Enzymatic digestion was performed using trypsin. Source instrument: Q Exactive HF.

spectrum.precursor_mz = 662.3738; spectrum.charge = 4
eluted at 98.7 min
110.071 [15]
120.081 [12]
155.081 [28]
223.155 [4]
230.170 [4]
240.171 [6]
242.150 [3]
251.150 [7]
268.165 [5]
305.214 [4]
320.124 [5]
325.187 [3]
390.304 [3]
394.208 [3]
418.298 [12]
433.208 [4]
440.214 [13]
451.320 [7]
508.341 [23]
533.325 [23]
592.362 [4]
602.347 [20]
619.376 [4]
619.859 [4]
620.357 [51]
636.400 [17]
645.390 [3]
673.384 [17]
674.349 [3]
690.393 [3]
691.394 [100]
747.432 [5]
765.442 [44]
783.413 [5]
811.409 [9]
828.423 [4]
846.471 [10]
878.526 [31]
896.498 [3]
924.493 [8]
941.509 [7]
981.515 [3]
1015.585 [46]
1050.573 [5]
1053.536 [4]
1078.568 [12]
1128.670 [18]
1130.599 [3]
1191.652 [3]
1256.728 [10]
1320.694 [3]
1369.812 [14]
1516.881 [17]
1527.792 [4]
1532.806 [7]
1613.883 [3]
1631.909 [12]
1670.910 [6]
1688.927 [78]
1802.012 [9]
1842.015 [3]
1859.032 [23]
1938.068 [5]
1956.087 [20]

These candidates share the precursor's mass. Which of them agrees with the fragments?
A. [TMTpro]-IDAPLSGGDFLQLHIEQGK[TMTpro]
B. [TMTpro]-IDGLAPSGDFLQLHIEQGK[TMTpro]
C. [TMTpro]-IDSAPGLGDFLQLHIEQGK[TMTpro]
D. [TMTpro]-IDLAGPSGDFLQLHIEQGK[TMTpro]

C

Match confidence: secure
Peak labels:
y1 451.320
y2 508.341
y3 636.400
y4 765.442
y5 878.526
y7 1128.670
y8 1256.728
y9 1369.812
y10 1516.881
y12 1688.927
y13 1802.012
y14 1859.032
y15 1956.087
b1 418.298
b2 533.325
b3 620.357
b4 691.394
b9 1130.599
b13 1631.909
y3-NH3 619.376
y4-H2O 747.432
y8-H2O++ 619.859
y12-H2O 1670.910
y14-NH3 1842.015
y15-H2O 1938.068
b3-H2O 602.347
b4-H2O 673.384
b13-H2O 1613.883
a1 390.304
a3 592.362
internal PG 155.081
internal LH-CO 223.155
internal LQ 242.150
internal LH 251.150
internal PGL 268.165
internal GDF 320.124
internal PGLG 325.187
internal LGDF 433.208
internal PGLGD 440.214
immonium H 110.071
immonium F 120.081
whole tag 305.214